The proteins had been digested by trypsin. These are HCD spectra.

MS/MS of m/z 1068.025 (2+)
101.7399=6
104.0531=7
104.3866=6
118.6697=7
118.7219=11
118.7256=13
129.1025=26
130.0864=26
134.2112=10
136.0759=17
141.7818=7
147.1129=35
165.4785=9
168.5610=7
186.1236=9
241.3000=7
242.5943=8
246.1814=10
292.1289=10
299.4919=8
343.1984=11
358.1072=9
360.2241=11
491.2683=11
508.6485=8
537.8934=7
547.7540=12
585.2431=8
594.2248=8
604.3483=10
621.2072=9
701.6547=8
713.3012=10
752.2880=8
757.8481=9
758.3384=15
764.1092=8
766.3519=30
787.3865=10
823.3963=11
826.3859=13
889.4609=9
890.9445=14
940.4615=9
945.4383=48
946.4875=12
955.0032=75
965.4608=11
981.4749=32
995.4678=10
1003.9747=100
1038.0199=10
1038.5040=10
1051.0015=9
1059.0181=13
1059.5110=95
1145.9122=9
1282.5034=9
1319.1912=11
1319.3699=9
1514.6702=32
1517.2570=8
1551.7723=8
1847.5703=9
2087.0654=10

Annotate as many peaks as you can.
147.1129 [y1], 246.1814 [y2], 360.2241 [y3], 491.2683 [y4], 604.3483 [y5], 889.4609 [y14++], 955.0032 [y15++], 358.1072 [b3], 585.2431 [b5], 713.3012 [b6], 826.3859 [b7], 766.3519 [b12++], 945.4383 [b15++], 129.1025 [y1-H2O], 130.0864 [y1-NH3], 343.1984 [y3-NH3], 946.4875 [y15-NH3++], 965.4608 [b8-NH3], 547.7540 [b9-NH3++], 1514.6702 [b12-NH3], 757.8481 [b12-NH3++], 1059.0181 [precursor-H2O++], 1059.5110 [precursor-NH3++], 292.1289 [internal YQ], 104.0531 [imm(M)], 136.0759 [imm(Y)]

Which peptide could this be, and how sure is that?
[Gln->pyro-Glu]-QDMARQLREYQELMNVK, 99%

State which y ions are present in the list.
y1, y2, y3, y4, y5, y14 and y15.

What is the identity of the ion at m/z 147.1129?
The signal at m/z 147.1129 is annotated y1: the last residue (K), charge 1+.